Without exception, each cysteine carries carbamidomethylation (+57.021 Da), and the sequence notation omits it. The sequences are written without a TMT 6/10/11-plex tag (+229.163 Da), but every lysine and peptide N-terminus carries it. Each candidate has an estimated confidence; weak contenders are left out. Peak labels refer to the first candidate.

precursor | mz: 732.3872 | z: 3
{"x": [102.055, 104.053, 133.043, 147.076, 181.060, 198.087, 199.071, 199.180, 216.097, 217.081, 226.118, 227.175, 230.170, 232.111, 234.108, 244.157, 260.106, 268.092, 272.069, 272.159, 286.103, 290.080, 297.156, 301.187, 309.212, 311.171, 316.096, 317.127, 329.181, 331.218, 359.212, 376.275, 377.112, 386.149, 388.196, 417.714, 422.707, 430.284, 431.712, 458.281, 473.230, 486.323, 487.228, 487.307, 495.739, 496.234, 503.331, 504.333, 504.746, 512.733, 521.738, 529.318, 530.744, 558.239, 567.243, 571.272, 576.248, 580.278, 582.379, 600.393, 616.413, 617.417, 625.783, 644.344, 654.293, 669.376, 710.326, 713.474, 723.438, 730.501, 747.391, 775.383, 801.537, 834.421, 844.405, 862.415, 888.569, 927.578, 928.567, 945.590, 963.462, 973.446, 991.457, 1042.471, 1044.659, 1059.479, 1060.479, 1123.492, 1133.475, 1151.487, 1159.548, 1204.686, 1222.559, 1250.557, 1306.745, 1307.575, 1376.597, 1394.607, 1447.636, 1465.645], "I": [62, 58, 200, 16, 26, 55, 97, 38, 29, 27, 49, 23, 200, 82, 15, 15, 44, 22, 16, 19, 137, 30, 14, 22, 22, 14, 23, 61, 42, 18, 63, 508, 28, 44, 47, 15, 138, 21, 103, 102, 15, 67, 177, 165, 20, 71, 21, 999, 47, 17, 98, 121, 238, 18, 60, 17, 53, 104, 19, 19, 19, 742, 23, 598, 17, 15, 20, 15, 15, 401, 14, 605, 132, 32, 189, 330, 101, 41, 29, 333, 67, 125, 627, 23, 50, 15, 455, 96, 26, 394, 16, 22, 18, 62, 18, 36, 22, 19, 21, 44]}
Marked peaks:
376.275  y1+
504.333  y2+
617.417  y3+
309.212  y3++
730.501  y4+
801.537  y5+
888.569  y6+
945.590  y7+
1044.659  y8+
1204.686  y9+
359.212  b1+
458.281  b2+
529.318  b3+
644.344  b4+
775.383  b5+
862.415  b6+
991.457  b7+
1151.487  b8+
1250.557  b9+
1307.575  b10+
1394.607  b11+
1465.645  b12+
486.323  y2-H2O+
487.307  y2-NH3+
244.157  y2-NH3++
600.393  y3-NH3+
713.474  y4-NH3+
927.578  y7-H2O+
928.567  y7-NH3+
844.405  b6-H2O+
973.446  b7-H2O+
1133.475  b8-H2O+
1376.597  b11-H2O+
1447.636  b12-H2O+
331.218  a1+
430.284  a2+
747.391  a5+
834.421  a6+
963.462  a7+
1123.492  a8+
1222.559  a9+
198.087  int GSA-H2O
199.071  int SE-H2O
199.180  int LI-CO
216.097  int GSA
217.081  int SE
227.175  int LI
232.111  int CV-CO
260.106  int CV
272.069  int EC-H2O
272.159  int SAL
290.080  int EC
317.127  int CVG
329.181  int GSAL
377.112  int SEC
102.055  imm E
104.053  imm M
133.043  imm C(cam)
230.170  whole tag
Possible peptides:
#1 EVADMSECVGSALIQK (99%)
Cleavages seen: 15 of 15; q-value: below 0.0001; Species: Felis catus; Observed mass: 2194.140 Da

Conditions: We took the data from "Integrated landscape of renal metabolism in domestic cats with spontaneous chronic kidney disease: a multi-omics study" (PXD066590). Sampled organism(s): Felis catus. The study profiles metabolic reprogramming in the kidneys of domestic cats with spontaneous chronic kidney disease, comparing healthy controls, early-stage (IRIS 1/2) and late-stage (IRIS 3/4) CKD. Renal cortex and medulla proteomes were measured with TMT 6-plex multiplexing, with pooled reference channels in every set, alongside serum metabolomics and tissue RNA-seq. Sample conditions: material: kidney cortex. Digested with trypsin. Recorded on Orbitrap Fusion Lumos.